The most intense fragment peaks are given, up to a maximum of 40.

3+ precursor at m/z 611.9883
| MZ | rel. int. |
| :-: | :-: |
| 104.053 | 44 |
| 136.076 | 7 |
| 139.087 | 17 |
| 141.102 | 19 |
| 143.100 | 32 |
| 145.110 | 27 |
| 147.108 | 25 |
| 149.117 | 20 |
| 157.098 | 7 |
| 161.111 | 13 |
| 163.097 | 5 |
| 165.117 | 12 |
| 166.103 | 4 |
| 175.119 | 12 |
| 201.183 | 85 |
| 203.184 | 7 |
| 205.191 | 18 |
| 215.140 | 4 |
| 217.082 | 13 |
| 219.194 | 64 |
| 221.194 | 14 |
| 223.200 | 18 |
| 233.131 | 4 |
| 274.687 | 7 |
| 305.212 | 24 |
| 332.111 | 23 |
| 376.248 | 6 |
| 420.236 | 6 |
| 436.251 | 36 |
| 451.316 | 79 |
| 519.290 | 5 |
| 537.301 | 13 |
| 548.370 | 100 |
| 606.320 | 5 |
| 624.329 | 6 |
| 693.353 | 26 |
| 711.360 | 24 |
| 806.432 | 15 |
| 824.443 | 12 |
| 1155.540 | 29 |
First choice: [iTRAQ8plex]-MTSSLTDDMPK[iTRAQ8plex]
Probability correct: 99%
Modified residues: an iTRAQ 8-plex tag on the N-terminus and an iTRAQ 8-plex tag on K11
Molecular formula: C63[13C]14H132N18[15N]2O26S2
Calculated mass: 1832.9473 Da
Explained intensity: 49%
Bonds covered: 8 of 10
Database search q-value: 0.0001
Source protein: Reticulon (A0A3Q1F6M1)
Protein's organism: Acanthochromis polyacanthus
Peak identities: {"104.053": "imm(M)", "215.140": "internal-LT", "217.082": "internal-TD", "274.687": "y(2)²⁺", "305.212": "tag ion", "436.251": "b(1)", "451.316": "y(1)", "519.290": "b(2)-H2O", "537.301": "b(2)", "548.370": "y(2)", "624.329": "b(3)", "693.353": "b(4)-H2O", "711.360": "b(4)", "806.432": "b(5)-H2O", "824.443": "b(5)", "1155.540": "b(8)"}

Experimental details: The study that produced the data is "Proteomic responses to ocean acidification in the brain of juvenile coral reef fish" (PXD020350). The sample is from Acanthochromis polyacanthus. Proteolysis: trypsin. Spectrometer: Q Exactive HF.